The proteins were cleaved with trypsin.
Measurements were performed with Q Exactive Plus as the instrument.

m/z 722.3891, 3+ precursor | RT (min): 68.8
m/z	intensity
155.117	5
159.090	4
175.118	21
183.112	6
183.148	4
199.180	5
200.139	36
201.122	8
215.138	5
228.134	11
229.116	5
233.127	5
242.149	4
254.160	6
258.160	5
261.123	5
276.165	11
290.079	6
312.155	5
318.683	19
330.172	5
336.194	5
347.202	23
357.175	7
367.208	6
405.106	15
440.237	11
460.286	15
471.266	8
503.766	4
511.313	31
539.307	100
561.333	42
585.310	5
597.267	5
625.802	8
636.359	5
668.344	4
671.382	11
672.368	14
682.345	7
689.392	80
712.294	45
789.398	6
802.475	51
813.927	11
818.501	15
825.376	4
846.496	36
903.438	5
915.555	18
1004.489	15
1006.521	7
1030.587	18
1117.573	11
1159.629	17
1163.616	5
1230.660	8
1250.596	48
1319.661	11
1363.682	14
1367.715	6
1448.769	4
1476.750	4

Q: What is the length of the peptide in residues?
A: 19 residues in total.

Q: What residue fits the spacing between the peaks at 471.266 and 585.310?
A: The peaks are 114.044 apart, matching asparagine (N) with residue mass 114.043.

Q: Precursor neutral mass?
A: By the relation M = (m/z − 1.00728) × 3, M is 2164.145 Da.

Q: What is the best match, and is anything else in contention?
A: NIEVTIQHLITNGFNPQAR [0.99]

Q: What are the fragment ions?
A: 200.139 a(2) | 175.118 y(1) | 1004.489 y(9) | 1117.573 y(10) | 228.134 b(2) | 471.266 y(4) | 1230.660 y(11) | 357.175 b(3) | 789.398 y(7) | 1367.715 y(12) | 903.438 y(8) | 585.310 y(5)

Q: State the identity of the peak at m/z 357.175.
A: The signal at m/z 357.175 corresponds to b(3), namely the first 3 residues (NIE), charge 1+.

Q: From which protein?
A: Stearoyl-ACP desaturase (SAD, A0A1P8BJV2), residues 206 to 224 (shared; other genes: 1).

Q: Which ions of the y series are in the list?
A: y1, y4, y5, y7, y8, y9, y10, y11 and y12.

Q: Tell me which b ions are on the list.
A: b2 and b3.